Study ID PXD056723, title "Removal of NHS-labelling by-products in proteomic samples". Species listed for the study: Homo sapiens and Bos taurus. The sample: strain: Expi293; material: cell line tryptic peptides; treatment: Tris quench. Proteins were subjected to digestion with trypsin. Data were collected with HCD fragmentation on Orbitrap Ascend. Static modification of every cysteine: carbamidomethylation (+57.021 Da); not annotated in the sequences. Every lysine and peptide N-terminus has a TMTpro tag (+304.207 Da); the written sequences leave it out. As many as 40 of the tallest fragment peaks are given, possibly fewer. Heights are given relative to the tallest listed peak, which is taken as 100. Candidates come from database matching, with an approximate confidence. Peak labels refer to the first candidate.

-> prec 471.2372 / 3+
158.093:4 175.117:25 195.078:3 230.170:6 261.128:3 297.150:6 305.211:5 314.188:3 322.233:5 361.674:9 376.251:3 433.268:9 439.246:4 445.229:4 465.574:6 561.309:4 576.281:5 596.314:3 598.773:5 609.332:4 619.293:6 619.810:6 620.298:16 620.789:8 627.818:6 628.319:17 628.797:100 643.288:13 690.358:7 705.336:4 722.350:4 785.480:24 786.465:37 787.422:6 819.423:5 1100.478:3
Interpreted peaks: {"y1": 175.117, "y4++": 297.150, "y5": 722.350, "y5++": 361.674, "b1": 433.268, "b3": 690.358, "b4": 819.423, "b7++": 619.293, "y1-NH3": 158.093, "y2-NH3": 314.188, "y3-NH3": 445.229, "y4-NH3": 576.281, "parent-NH3+++": 465.574, "intact tag": 305.211}
Putative IDs:
  QQEEMMRR [98%]
Mods: only the fixed ones; Calculated mass: 1410.7032 Da; Intensity explained: 26%; Backbone bonds with an ion: 4 of 7; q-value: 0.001; Measured neutral mass: 1410.690 Da; Residues the ladder does not order: Q2-E3, M5-R7